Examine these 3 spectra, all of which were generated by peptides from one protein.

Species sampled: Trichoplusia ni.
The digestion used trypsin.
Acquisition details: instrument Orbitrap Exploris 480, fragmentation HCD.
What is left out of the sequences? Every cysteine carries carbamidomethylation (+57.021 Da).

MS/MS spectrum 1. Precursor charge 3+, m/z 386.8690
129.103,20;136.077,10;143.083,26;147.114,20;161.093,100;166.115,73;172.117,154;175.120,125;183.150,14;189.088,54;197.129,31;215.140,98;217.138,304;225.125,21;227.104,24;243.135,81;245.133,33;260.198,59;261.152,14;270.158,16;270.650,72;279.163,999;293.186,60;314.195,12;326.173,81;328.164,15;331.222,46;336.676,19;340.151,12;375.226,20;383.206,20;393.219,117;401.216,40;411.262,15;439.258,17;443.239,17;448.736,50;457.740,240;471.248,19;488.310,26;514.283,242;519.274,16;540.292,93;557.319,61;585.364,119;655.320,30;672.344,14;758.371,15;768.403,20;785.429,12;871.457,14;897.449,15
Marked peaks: 279.16: y4++ | 217.14: a2 | 514.28: y8++ | 457.74: y7++ | 175.12: y1 | 393.22: y6++ | 215.14: internal-LE-CO | 540.29: y4-NH3 | 326.17: internal-LDP | 243.14: internal-LE | 166.12: y2++ | 270.65: y4-NH3++ | 557.32: y4 | 448.74: y7-H2O++ | 331.22: y2 | 245.13: b2 | 655.32: y5-NH3 | 227.10: internal-PE | 225.13: internal-LE-H2O | 383.21: internal-PER | 768.40: y6-NH3 | 471.25: internal-LELD | 336.68: y5++ | 443.24: y3-NH3 | 270.16: y4-H2O++ | 897.45: y7-NH3 | 328.16: y5-NH3++ | 672.34: y5 | 785.43: y6 | 314.20: y2-NH3
Best candidate: MLELDPERR
ID confidence: 99%
Other candidates: none in contention

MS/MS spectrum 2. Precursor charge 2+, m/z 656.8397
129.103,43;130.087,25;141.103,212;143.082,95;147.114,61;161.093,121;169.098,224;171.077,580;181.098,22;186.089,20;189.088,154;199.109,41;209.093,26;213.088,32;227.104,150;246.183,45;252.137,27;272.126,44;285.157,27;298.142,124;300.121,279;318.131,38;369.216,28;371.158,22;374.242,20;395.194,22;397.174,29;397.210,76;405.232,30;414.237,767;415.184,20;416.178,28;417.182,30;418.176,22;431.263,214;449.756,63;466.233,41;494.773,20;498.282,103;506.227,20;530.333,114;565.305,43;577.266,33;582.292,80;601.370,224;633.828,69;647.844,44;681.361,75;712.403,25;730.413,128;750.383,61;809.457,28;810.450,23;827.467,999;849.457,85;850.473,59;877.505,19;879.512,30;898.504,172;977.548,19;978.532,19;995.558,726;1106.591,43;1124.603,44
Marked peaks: 827.47: y8 | 414.24: y8++ | 995.56: y10 | 171.08: b2-H2O | 300.12: b3-H2O | 601.37: y6 | 169.10: internal-PA | 431.26: y4 | 141.10: internal-PA-CO | 898.50: y9 | 189.09: b2 | 227.10: internal-EP | 730.41: y7 | 298.14: internal-EPA | 161.09: a2 | 530.33: y5 | 498.28: y10++ | 582.29: internal-PEAVGQ | 397.21: internal-PEAV | 449.76: y9++ | 147.11: y1 | 246.18: y2 | 1124.60: y11 | 647.84: prec-H2O++ | 129.10: y1-H2O | 1106.59: y11-H2O | 565.31: internal-PAPEAV | 199.11: internal-EP-CO | 466.23: internal-PAPEA | 318.13: b3 | 405.23: y8-H2O++ | 397.17: b4-H2O | 809.46: y8-H2O | 285.16: internal-VGQ | 209.09: internal-EP-H2O | 130.09: y1-NH3 | 712.40: y7-H2O | 395.19: internal-EPAP | 374.24: y3 | 186.09: internal-GQ | 415.18: b4 | 977.55: y10-H2O | 978.53: y10-NH3
Best candidate: STEPAPEAVGQVK
ID confidence: 99%
Other candidates: none in contention

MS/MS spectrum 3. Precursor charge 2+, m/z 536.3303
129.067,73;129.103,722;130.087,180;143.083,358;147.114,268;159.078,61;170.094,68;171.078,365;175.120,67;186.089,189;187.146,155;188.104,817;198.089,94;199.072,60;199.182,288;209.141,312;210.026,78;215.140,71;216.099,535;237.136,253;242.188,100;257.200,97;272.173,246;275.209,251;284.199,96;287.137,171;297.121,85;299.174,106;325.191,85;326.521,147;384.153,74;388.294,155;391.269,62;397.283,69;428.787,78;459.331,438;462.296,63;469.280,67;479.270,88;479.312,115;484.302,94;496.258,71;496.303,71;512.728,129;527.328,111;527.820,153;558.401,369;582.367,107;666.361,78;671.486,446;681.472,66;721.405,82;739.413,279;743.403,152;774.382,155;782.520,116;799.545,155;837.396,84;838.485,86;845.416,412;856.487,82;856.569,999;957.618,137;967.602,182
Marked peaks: 856.57: y8 | 188.10: a2 | 129.10: y1-H2O | 216.10: b2 | 671.49: y6 | 459.33: y4 | 558.40: y5 | 147.11: y1 | 275.21: y2 | 186.09: internal-GQ | 130.09: y1-NH3 | 287.14: internal-TGQ | 388.29: y3 | 799.55: y7 | 527.82: prec-NH3++ | 957.62: y9 | 782.52: y7-NH3 | 479.31: y9++ | 527.33: prec-H2O++ | 299.17: internal-GQL | 242.19: internal-LK | 257.20: y2-H2O | 284.20: internal-LVA | 198.09: b2-H2O | 428.79: y8++ | 666.36: b7-H2O | 384.15: b4-NH3 | 496.26: b5-H2O | 397.28: internal-LVAL | 159.08: internal-TG | 199.07: b2-NH3
Best candidate: NTGQLVALKK
ID confidence: 99%
Other candidates: none in contention

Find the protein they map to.
Cyclin-dependent kinase 12 (LOC113492083, A0A7E5VA88).

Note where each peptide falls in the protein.
NTGQLVALKK (521-530), MLELDPERR (774-782), STEPAPEAVGQVK (867-879).

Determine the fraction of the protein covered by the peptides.
32 of 879 residues; coverage 4%.